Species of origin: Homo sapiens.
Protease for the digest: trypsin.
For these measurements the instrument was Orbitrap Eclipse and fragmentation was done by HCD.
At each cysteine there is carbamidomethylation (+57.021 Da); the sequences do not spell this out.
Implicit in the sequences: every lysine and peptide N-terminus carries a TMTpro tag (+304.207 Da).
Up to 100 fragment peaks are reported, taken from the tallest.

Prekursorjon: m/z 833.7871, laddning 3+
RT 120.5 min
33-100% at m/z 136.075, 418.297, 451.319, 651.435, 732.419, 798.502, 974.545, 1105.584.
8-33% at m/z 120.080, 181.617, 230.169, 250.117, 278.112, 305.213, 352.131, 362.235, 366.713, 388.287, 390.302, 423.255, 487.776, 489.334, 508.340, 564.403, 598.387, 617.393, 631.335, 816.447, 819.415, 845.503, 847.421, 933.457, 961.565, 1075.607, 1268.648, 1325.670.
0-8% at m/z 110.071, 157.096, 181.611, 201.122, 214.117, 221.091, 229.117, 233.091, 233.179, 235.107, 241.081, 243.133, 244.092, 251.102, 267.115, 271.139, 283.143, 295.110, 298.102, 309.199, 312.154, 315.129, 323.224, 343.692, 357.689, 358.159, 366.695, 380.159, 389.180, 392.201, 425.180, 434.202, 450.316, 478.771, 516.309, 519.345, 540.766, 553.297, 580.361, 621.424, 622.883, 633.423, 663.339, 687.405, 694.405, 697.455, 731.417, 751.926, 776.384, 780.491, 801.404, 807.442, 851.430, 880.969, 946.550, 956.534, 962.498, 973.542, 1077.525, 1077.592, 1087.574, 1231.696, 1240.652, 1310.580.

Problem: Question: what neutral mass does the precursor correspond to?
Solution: In daltons, 2498.339, from (m/z − 1.00728) × 3.

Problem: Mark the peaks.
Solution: y1 +K (451.319), y2 +I (564.403), y3 +S (651.435), y4 +F (798.502), y5 +Y (961.565), y6 +N (1075.607), y8 +GV (1231.696), b1 +I (418.297), b2 +A (489.334), b3 +Q (617.393), b4 +D (732.419), b5 +L (845.503), b6 +E (974.545), b7 +M (1105.584), b8 +Y (1268.648), b9 +G (1325.670), y3-H2O (633.423), y4-H2O (780.491), y11-NH3^2+ (819.415), b6-H2O (956.534), b7-H2O (1087.574), a1 (390.302), a6 (946.550), a7 (1077.592), a8 (1240.652), int. GV (157.096), int. SI (201.122), int. VN (214.117), int. YG (221.091), int. DL (229.117), int. FS (235.107), int. LE (243.133), int. QD (244.092), int. NY-CO (250.117), int. MY-CO (267.115), int. GVN (271.139), int. NY (278.112), int. MY (295.110), int. AQD (315.129), int. MYG (352.131), int. DLE (358.159), int. NYF (425.180), int. YGVN (434.202), Imm-F (120.080), Imm-Y (136.075), whole tag (305.213)

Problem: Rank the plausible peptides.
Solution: IAQDLEMYGVNYFSIK - very strong

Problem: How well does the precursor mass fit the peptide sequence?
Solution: Calculation gives m/z 833.7865, hence an error of +0.7 ppm.

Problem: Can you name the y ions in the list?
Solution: y1, y2, y3, y4, y5, y6 and y8.

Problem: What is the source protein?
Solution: Moesin (MSN, P26038), residues 194 to 209.